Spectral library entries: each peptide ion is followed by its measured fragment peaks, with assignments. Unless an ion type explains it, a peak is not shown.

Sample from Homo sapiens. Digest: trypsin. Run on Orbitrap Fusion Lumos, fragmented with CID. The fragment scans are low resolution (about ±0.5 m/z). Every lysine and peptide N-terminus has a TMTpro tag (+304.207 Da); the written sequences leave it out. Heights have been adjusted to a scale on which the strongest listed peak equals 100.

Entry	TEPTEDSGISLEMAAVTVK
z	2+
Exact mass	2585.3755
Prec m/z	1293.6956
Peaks
451.3|80.5 [y1]
452.3|19.8 [y1 M+1]
535.4|52.9 [b2]
550.4|27.0 [y2]
651.5|100.0 [y3]
652.5|49.9 [y3 M+1]
750.6|35.6 [y4]
751.5|19.8 [y4 M+1]
821.6|32.0 [y5]
862.5|26.6 [b5]
892.6|25.0 [y6]
977.6|80.8 [b6]
978.5|60.6 [b6 M+1]
1023.6|29.1 [y7]
1121.6|22.7 [b8]
1122.6|19.9 [b8 M+1]
1152.7|22.1 [y8]
1234.6|85.1 [b9]
1235.6|81.5 [b9 M+1]
1321.7|21.6 [b10]
1352.8|46.3 [y10]
1416.8|18.2 [b11-H2O]
1434.8|21.0 [b11]
1563.8|36.4 [b12]
1609.9|47.6 [y13]
1694.8|21.4 [b13]
1765.9|26.4 [b14]
1836.9|30.4 [b15]
1936.0|38.8 [b16]
END
How sure: 99%

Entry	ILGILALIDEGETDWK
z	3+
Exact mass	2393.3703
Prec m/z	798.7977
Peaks
451.4|100.0 [y1]
452.4|22.0 [y1 M+1]
556.6|58.0 [b8++]
637.5|82.0 [y2]
638.5|13.7 [y2 M+1]
678.6|16.6 [b10++]
699.0|13.5 [y9++]
701.6|22.7 [b4]
707.2|21.6 [b11++]
752.5|41.1 [y3]
753.5|13.5 [y3 M+1]
755.6|15.5 [y10++]
771.8|31.4 [b12++]
814.7|16.0 [b5]
822.2|36.1 [b13++]
853.5|45.4 [y4]
879.6|25.3 [b14++]
885.7|32.9 [b6]
963.6|17.4 [b15-H2O++]
972.7|68.1 [b15++]
982.4|13.6 [y5]
998.7|35.6 [b7]
1039.6|26.9 [y6]
1111.8|62.9 [b8]
1112.8|23.3 [b8 M+1]
END
How sure: 99%

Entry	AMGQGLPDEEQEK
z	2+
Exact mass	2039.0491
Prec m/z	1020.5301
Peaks
376.3|12.1 [b1]
451.4|17.7 [y1]
490.3|8.9 [b2-NH3]
507.3|9.4 [b2]
564.4|9.9 [b3]
580.5|7.4 [y2]
692.5|23.5 [b4]
708.5|8.2 [y3]
749.4|16.7 [b5]
834.5|19.2 [a6]
837.5|7.7 [y4]
862.5|71.2 [b6]
863.5|18.7 [b6 M+1]
966.6|23.6 [y5]
1011.8|30.5 [precursor-H2O++]
1074.5|22.4 [b8]
1178.6|100.0 [y7]
1179.6|34.9 [y7 M+1]
1203.6|12.7 [b9]
1332.6|10.2 [b10]
1348.7|19.8 [y9]
1349.7|8.5 [y9 M+1]
1533.7|12.6 [y11]
1534.8|7.9 [y11 M+1]
1589.8|18.0 [b12]
1590.7|9.2 [b12 M+1]
1664.8|12.7 [y12]
1665.9|8.8 [y12 M+1]
END
How sure: 99%